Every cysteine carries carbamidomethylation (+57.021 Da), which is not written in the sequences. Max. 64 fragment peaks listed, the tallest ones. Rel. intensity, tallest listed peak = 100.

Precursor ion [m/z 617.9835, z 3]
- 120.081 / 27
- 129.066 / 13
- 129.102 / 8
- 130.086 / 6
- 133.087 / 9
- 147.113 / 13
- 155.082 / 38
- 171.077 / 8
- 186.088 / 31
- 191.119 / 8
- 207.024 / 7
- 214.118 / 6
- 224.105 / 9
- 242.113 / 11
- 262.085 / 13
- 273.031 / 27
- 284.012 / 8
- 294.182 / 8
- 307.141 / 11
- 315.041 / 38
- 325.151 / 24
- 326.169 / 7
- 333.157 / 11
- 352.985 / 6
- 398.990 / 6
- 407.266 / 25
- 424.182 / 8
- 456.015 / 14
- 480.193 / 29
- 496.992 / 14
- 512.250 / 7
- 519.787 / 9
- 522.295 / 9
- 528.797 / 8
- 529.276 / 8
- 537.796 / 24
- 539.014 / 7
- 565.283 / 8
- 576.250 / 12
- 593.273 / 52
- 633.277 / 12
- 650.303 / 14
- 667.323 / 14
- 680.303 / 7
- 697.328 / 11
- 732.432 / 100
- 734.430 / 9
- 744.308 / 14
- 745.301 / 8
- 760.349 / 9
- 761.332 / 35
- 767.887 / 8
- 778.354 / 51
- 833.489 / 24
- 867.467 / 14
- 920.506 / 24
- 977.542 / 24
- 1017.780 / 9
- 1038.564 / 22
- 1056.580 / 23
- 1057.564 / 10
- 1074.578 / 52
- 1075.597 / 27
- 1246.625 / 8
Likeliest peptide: FANM(ox)LGQPGSTPLDLFK
Probability: 0.99
Mods: oxidation on M4 | Elemental formula: C84H130N20O25S | Bond coverage: 13 of 16 | Protein match: Pre-mRNA-processing factor 40 homolog B (PRPF40B, Q6NWY9) | Taxon: Homo sapiens | Neutral mass: 1850.929 Da | Order not shown by the fragments: F1-N3, P12-L13
Explained peaks: 147.113: y1 +K, 294.182: y2 +F, 407.266: y3 +L, 522.295: y4 +D, 732.432: y6 +PL, 833.489: y7 +T, 920.506: y8 +S, 977.542: y9 +G, 1074.578: y10 +P, 537.796: y10 2+, 333.157: b3 +FAN, 480.193: b4 +M(ox), 593.273: b5 +L, 650.303: b6 +G, 778.354: b7 +Q, 129.102: y1-H2O, 130.086: y1-NH3, 1056.580: y10-H2O, 1057.564: y10-NH3, 528.797: y10-H2O 2+, 529.276: y10-NH3 2+, 576.250: b5-NH3, 633.277: b6-NH3, 760.349: b7-H2O, 761.332: b7-NH3, 191.119: a2, 565.283: a5, 155.082: int(PG), 186.088: int(AN), 224.105: int(PGS-H2O), 242.113: int(PGS), 262.085: int(NM(ox)), 326.169: int(PLD), 120.081: F immonium

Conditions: The specimen is from Homo sapiens. Proteolytic enzyme: trypsin. The fragmentation method was HCD.